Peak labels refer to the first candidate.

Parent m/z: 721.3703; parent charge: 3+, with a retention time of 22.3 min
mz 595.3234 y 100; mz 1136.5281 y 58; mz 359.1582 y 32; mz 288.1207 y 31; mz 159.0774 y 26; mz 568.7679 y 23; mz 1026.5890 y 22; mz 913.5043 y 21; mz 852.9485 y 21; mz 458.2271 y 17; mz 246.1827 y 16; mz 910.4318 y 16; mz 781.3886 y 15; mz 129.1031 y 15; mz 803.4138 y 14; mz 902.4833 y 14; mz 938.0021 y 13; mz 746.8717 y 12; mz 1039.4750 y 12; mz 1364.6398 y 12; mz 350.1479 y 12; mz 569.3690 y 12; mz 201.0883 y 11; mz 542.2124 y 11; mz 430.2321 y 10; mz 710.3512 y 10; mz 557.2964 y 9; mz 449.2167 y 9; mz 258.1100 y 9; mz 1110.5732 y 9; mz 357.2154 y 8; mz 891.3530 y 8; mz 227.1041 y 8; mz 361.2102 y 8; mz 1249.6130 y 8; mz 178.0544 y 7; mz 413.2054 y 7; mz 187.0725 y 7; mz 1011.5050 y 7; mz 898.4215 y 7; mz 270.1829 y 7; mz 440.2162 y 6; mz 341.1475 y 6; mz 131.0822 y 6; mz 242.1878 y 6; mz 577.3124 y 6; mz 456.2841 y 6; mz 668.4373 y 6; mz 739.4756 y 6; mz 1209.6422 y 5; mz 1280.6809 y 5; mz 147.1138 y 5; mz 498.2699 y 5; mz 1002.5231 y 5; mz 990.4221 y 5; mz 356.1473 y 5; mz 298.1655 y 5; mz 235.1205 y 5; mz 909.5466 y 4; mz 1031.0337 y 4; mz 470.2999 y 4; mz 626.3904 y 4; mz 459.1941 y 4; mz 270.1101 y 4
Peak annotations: 147.1138 = y1 | 246.1827 = y2 | 361.2102 = y3 | 498.2699 = y4 | 595.3234 = y5 | 298.1655 = y5^2 | 710.3512 = y6 | 781.3886 = y7 | 910.4318 = y8 | 1039.4750 = y9 | 1136.5281 = y10 | 568.7679 = y10^2 | 1249.6130 = y11 | 1364.6398 = y12 | 746.8717 = y13^2 | 803.4138 = y14^2 | 852.9485 = y15^2 | 902.4833 = y16^2 | 938.0021 = y17^2 | 1002.5231 = y18^2 | 1031.0337 = y19^2 | 159.0774 = b2 | 288.1207 = b3 | 359.1582 = b4 | 458.2271 = b5 | 557.2964 = b6 | 913.5043 = b9 | 1026.5890 = b10 | 129.1031 = y1-H2O | 577.3124 = y5-H2O | 270.1101 = b3-H2O | 341.1475 = b4-H2O | 440.2162 = b5-H2O | 131.0822 = a2 | 430.2321 = a5 | 187.0725 = internal-GE | 201.0883 = internal-EA | 227.1041 = internal-PE | 235.1205 = internal-PH | 242.1878 = internal-LK | 258.1100 = internal-GEA | 270.1829 = internal-AVV | 350.1479 = internal-DPH | 356.1473 = internal-PEE | 357.2154 = internal-LKD | 449.2167 = internal-PHDV | 456.2841 = internal-VLKD | 470.2999 = internal-LKDL | 542.2124 = internal-PEEAD
Rank 1: TGEAVVLKDLPEEADPHDVK
Match probability: 0.99
Formula: C94H152N24O34; Intensity explained: 88%; Bond coverage: 19 of 19; Stretches of unproven order: none

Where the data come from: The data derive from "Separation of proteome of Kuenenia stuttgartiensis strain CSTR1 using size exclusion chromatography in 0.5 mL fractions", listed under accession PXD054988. In terms of species, the sample is from Candidatus Kuenenia stuttgartensis. Recorded for this sample: run type: fraction series; strain: CSTR1; material: cell extract; extract: size exclusion fraction F17 (0.5 mL); fraction: F17. Protein digestion was performed with trypsin. Peptides were fragmented with HCD and the spectra were recorded on Orbitrap Fusion.